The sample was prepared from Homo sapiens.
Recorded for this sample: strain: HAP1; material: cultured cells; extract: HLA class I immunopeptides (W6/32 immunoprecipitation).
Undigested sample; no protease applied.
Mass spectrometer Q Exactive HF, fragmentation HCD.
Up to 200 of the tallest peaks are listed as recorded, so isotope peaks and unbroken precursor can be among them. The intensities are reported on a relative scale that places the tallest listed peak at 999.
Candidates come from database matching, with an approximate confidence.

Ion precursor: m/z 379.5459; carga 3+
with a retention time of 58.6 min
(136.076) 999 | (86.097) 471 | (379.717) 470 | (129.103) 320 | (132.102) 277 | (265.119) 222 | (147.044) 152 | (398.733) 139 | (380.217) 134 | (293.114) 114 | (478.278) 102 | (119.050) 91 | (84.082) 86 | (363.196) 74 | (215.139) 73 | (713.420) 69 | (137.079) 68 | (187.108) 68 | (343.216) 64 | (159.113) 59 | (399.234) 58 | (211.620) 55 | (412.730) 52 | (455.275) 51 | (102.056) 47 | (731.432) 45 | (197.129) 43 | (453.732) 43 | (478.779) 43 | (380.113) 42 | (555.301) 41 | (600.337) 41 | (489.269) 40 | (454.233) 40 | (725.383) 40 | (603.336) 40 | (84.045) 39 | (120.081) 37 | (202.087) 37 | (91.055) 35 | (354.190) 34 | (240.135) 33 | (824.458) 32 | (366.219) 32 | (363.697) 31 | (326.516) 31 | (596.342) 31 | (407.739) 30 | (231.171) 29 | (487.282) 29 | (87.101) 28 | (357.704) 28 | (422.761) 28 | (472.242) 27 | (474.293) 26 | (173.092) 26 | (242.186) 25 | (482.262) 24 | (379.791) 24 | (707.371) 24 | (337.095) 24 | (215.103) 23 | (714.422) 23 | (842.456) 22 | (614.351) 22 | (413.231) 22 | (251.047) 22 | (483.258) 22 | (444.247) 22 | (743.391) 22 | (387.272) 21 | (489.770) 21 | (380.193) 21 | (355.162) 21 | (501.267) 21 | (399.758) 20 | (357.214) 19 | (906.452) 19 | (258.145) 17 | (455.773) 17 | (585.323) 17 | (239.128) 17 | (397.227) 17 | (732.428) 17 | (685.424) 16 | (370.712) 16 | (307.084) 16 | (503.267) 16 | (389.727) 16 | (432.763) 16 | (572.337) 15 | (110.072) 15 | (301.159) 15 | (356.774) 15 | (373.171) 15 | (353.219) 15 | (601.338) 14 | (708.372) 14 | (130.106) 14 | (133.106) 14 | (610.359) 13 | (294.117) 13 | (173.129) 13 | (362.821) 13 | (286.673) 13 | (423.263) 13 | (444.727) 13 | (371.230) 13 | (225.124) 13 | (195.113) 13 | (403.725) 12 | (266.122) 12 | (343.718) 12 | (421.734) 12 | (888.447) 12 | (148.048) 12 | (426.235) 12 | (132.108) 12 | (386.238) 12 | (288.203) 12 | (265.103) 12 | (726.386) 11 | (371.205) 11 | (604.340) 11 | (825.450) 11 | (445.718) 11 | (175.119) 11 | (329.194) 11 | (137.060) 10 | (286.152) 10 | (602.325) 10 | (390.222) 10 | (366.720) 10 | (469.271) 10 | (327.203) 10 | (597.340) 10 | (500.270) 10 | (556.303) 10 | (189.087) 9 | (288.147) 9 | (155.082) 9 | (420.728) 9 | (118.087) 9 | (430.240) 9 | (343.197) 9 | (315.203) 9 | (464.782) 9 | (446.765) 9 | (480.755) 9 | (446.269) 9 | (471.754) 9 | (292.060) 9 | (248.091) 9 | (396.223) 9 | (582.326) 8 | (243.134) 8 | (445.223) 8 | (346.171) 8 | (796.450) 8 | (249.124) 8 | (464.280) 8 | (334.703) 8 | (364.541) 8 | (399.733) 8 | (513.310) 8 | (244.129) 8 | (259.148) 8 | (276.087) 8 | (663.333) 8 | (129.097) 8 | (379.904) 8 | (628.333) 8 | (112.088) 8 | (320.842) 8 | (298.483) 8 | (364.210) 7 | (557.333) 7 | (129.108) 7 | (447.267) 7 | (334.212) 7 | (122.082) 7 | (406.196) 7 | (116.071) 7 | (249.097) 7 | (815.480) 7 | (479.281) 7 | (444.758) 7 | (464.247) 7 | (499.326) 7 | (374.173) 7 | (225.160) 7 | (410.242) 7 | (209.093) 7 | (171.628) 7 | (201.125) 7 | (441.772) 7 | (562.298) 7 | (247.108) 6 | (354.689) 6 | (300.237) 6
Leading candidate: YELKEKDVL, probability 0.99
PTMs: none; Formula: C52H85N11O17; Theoretical neutral mass: 1135.6125 Da; Error: +3.0 ppm; Backbone bonds with an ion: 8 of 8; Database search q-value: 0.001; Species: Homo sapiens; Measured neutral mass: 1135.616 Da
Fragment matches: 84.045 = immonium E-H2O, 84.082 = immonium K-NH3, 86.097 = immonium L/I, 87.101 = immonium L/I 13C, 102.056 = immonium E, 132.102 = y1, 133.106 = y1 13C, 136.076 = immonium Y, 137.079 = immonium Y 13C, 187.108 = DV-CO internal, 215.103 = DV internal, 215.139 = EL-CO internal, 225.124 = EL-H2O internal, 231.171 = y2, 240.135 = KE-H2O internal, 242.186 = LK internal, 243.134 = EL internal, 244.129 = KD internal, 258.145 = KE internal, 265.119 = a2, 266.122 = a2 13C, 293.114 = b2, 294.117 = b2 13C, 343.197 = KDV internal, 353.219 = ELK-H2O internal, 355.162 = EKD-H2O internal, 357.214 = y6-H2O++, 357.704 = y6-NH3++, 366.219 = y6++, 366.720 = y6++ 13C, 371.230 = ELK internal, 373.171 = EKD internal, 374.173 = EKD internal 13C, 386.238 = KEK internal, 396.223 = b6++, 406.196 = b3, 422.761 = y7++, 423.263 = y7++ 13C, 444.727 = b7-H2O++, 445.223 = b7-NH3++, 453.732 = b7++, 454.233 = b7++ 13C, 472.242 = EKDV internal, 474.293 = y4, 478.278 = y8-H2O++, 478.779 = y8-H2O++ 13C, 479.281 = y8-H2O++ 13C2, 487.282 = y8++, 499.326 = LKEK internal, 500.270 = ELKE internal, 501.267 = KEKD internal, 503.267 = b8++, 585.323 = y5-H2O, 603.336 = y5, 604.340 = y5 13C, 663.333 = b5, 713.420 = y6-H2O, 714.422 = y6-H2O 13C, 731.432 = y6, 888.447 = b7-H2O, 906.452 = b7